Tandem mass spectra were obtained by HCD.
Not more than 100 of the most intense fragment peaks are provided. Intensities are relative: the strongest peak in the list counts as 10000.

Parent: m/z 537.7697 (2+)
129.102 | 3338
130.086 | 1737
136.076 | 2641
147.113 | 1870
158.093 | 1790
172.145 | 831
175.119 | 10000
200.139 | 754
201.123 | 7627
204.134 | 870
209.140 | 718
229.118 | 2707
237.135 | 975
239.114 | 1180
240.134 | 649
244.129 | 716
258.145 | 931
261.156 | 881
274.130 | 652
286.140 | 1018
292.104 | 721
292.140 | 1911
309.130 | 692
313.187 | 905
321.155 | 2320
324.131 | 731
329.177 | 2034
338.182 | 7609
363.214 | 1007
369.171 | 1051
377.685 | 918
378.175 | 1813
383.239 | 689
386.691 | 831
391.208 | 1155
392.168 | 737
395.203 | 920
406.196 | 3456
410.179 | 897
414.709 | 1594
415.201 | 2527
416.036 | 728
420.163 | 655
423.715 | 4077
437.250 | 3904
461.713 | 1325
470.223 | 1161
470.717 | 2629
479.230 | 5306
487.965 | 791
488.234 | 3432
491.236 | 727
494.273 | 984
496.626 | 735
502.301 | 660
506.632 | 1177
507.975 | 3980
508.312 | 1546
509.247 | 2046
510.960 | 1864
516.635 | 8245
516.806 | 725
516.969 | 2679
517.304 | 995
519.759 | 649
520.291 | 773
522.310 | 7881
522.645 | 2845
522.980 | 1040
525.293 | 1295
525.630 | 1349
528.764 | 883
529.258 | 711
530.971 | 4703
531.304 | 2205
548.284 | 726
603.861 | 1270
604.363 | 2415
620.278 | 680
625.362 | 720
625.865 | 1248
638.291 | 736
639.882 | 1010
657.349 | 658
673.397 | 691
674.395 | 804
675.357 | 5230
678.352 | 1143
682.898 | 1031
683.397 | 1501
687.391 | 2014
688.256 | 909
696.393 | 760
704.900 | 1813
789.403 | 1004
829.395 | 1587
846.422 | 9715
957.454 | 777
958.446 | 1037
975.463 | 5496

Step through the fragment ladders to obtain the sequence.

The uncharged mass of the precursor at m/z 537.7697 (2+) is 1073.525 Da.

y series, read from the C-terminus, beginning at water plus a proton (19.018):
y1 175.119: +156.101 = R
y2 338.182: +163.063 = Y
y3 437.250: +99.068 = V
y5 675.357: +238.107 = a gap (could be H + T, in either order)
y6 789.403: +114.046 = N
y7 846.422: +57.019 = G
y8 975.463: +129.041 = E
Interval from the last y ion to the full peptide (MH+): 99.07 = V

b ladder as read from the N-terminus, with a proton (1.007) as the base:
b2 229.118: +228.111 = a gap (could be D + L/I, or E + V, or M + P, in either order)
b3 286.140: +57.022 = G
b(n) 638.291: +352.151 = an unresolved gap
From: last b ion; to: whole peptide (MH+ - H2O); difference: 418.23 = an unresolved gap

Partial sequence: VEGN[238.107]VYR.

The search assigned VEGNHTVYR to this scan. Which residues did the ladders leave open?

Gap 238.107 -> HT (238.107)
Total: 1073.525 Da calculated, 1073.525 Da from the precursor.

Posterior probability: 99%
Peak assignments:
mz,ion
175.119,y1
846.422,y7
201.123,a2
338.182,y2
975.463,y8
479.230,y8-18^2
675.357,y5
423.715,y7^2
437.250,y3
488.234,y8^2
229.118,b2
136.076,immonium Y
415.201,y7-17^2
321.155,y2-17
329.177,y5-18^2
158.093,y1-17
414.709,y7-18^2
829.395,y7-17
239.114,int HT
958.446,y8-17
286.140,b3
789.403,y6
258.145,a3
395.203,y6^2
410.179,int GNHT
528.764,precursor-18^2
386.691,y6-17^2
957.454,y8-18
520.291,y4-18
638.291,b6
529.258,precursor-17^2
309.130,int GNH
620.278,b6-18
657.349,y5-18